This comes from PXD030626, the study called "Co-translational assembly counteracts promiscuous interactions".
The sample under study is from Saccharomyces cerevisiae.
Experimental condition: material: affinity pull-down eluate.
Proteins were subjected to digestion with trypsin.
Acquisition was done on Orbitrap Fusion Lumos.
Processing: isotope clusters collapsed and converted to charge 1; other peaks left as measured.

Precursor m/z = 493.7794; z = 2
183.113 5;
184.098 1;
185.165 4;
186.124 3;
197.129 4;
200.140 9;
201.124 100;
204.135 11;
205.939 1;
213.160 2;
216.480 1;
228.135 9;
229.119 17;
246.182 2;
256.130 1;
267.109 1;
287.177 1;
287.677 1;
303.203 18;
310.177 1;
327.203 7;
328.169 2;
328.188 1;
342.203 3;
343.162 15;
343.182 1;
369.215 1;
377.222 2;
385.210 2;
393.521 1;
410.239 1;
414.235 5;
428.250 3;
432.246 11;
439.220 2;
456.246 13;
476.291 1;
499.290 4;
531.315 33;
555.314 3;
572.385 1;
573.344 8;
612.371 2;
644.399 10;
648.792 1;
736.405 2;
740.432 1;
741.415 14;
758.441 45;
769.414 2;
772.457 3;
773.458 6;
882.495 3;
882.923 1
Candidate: DINIVEVGK (prob. 99%)
Monoisotopic mass: 985.5444 Da
Bonds covered: 6 of 8
Protein match: Nucleoporin NIC96 (NIC96, P34077)
Order not fixed by the main ion series: D1-I2, G8-K9
Identified fragments: 185.17: int. IV-CO; 186.12: y2-H2O; 200.14: int. IN-CO; 201.12: a2; 204.14: y2; 213.16: int. IV; 228.14: int. IN; 229.12: b2; 303.20: y3; 310.18: int. VEV-H2O; 327.20: int. NIV; 328.19: int. VEV; 342.20: int. IVE; 343.16: b3; 385.21: int. VEVG; 414.24: y4-H2O; 428.25: a4; 432.25: y4; 439.22: b4-NH3; 456.25: b4; 531.32: y5; 555.31: b5; 644.40: y6; 740.43: y7-H2O; 741.42: y7-NH3; 758.44: y7